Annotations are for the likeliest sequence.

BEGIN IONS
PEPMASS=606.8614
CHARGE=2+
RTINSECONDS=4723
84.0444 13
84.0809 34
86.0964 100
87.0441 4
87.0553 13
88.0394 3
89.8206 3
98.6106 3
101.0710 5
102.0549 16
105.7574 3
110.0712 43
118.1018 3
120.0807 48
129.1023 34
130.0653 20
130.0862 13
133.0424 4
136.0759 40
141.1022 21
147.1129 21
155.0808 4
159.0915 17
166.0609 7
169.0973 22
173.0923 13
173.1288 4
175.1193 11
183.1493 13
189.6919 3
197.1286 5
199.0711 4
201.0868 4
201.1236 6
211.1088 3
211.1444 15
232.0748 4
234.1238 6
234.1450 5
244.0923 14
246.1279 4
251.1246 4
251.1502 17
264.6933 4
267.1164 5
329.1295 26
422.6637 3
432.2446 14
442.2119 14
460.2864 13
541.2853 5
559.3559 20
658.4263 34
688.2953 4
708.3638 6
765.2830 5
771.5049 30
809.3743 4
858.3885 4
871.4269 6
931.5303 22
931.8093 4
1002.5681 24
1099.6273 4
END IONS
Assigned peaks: 175.1193 is y1 +R; 460.2864 is y4 +ATL; 559.3559 is y5 +V; 658.4263 is y6 +V; 771.5049 is y7 +I; 931.5303 is y8 +C[Carbamidomethyl]; 1002.5681 is y9 +A; 1099.6273 is y10 +P; 211.1444 is b2 +IP; 442.2119 is b4 +AC[Carbamidomethyl]; 183.1493 is a2; 329.1295 is internal PAC[Carbamidomethyl]; 86.0964 is imm. L/I; 133.0424 is imm. C(cam)
Match: IPAC[Carbamidomethyl]IVVATLR
How sure: near certain
Formula: C54H97N15O14S; Precursor mass error: +1.8 ppm; Matched intensity: 37%; Backbone bonds with an ion: 8 of 10; Protein match: UPF0174 protein HP_1588 (HP_1588, O26107); Residues: 225-235; Peptide ends: one end was not made by the enzyme; Residues whose order the peaks leave open: A8-L10

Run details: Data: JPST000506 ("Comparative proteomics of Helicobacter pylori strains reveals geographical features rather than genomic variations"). Sample details: organism: Helicobacter pylori. The digestion used trypsin.